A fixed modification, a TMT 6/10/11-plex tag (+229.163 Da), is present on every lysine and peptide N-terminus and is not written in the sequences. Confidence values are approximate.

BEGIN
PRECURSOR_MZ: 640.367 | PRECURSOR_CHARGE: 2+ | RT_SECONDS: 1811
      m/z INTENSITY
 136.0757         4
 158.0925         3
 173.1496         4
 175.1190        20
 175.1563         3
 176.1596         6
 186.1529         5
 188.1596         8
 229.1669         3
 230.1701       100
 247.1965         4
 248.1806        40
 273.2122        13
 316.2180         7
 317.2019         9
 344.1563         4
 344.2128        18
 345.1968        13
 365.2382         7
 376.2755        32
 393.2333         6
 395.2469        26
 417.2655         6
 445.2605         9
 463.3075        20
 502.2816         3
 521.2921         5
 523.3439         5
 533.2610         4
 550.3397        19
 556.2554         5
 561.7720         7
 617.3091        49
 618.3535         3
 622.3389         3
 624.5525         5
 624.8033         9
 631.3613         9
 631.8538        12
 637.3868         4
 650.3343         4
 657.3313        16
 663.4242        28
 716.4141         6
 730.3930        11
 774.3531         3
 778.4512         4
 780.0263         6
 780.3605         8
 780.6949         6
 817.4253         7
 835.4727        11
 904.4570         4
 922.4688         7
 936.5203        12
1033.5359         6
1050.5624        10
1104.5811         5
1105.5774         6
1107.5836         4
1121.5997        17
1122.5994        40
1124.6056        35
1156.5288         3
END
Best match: NTGDISSK
P(correct): 0.99
Modified residues: only the fixed ones; Calculated monoisotopic mass: 1278.7185 Da; Matched intensity: 47%; Bond coverage: 7 of 7; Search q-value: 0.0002; Species: Drosophila melanogaster; Measured neutral mass: 1278.719 Da
Fragment assignments: 230.17 [cleaved tag] | 617.31 [b4] | 376.28 [y1] | 663.42 [y4] | 463.31 [y2] | 550.34 [y3] | 344.21 [b1] | 631.85 [prec-NH3 2+] | 936.52 [y7] | 835.47 [y6] | 730.39 [b5] | 445.26 [b2] | 631.36 [prec-H2O 2+] | 316.22 [a1] | 817.43 [b6] | 417.27 [a2] | 904.46 [b7] | 778.45 [y5] | 502.28 [b3]

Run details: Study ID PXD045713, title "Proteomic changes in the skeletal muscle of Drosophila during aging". Taxon: Drosophila melanogaster. Enzyme used for proteolysis: trypsin. Recorded with HCD fragmentation (instrument: Orbitrap Fusion).